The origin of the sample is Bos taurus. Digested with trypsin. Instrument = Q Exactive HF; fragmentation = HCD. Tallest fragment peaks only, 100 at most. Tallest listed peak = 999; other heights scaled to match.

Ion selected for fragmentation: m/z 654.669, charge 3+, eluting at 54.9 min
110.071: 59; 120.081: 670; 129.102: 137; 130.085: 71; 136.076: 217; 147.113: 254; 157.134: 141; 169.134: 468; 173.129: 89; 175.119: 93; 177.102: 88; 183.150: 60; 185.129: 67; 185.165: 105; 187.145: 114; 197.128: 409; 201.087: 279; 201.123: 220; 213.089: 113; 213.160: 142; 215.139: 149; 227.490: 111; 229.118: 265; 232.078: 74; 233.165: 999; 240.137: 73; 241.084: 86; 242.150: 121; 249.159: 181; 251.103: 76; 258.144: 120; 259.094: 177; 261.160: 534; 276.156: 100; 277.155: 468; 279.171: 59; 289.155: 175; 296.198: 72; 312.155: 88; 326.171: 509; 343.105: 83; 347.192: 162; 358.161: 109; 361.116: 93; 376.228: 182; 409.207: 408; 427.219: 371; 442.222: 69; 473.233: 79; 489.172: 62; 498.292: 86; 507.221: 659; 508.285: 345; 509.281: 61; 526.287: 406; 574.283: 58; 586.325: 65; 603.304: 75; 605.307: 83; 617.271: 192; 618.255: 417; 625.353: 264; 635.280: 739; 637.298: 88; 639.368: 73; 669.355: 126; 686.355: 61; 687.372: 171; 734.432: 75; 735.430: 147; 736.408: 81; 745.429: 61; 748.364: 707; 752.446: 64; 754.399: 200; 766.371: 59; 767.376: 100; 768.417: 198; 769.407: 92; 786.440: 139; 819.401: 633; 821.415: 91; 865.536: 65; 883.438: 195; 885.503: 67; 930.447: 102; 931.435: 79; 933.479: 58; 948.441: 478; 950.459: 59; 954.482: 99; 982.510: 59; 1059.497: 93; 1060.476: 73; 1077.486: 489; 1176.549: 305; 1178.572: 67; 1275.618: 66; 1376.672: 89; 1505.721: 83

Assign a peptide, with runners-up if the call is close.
{"IFPVETVVEEAIQC(+57.02)AEK": 0.99}

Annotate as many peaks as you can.
- Imm-F, 120.081
- y1-H2O, 129.102
- y1-NH3, 130.085
- y1, 147.113
- internal AI-CO, 157.134
- internal PV-CO, 169.134
- internal TV-CO, 173.129
- internal AI, 185.129
- internal PV, 197.128
- internal EA, 201.087
- internal TV, 201.123
- internal VE, 229.118
- a2, 233.165
- internal EE-H2O, 241.084
- internal IQ, 242.150
- y2-H2O, 258.144
- internal EE, 259.094
- b2, 261.160
- y2, 276.156
- internal PVE, 326.171
- internal C(+57.02)AE-H2O, 343.105
- y3, 347.192
- internal VEE, 358.161
- internal C(+57.02)AE, 361.116
- internal PVET, 427.219
- internal QC(+57.02)AE, 489.172
- y4, 507.221
- internal PVETV, 526.287
- b5, 586.325
- y5-H2O, 617.271
- y5-NH3, 618.255
- internal PVETVV, 625.353
- y5, 635.280
- b6-H2O, 669.355
- b6, 687.372
- y6, 748.364
- b7-H2O, 768.417
- b7, 786.440
- y7, 819.401
- b8, 885.503
- y8-H2O, 930.447
- y8, 948.441
- y9-NH3, 1060.476
- y9, 1077.486
- y10, 1176.549
- y11, 1275.618
- y12, 1376.672
- y13, 1505.721

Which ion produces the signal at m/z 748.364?
m/z 748.364 = y6; the last 6 residues (IQCAEK), charge 1+.

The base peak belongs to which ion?
mz=233.165; ion=a2; description=the first 2 residues (IF), charge 1+, minus CO

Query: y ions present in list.
y1, y2, y3, y4, y5, y6, y7, y8, y9, y10, y11, y12 and y13.

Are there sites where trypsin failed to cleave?
No, none.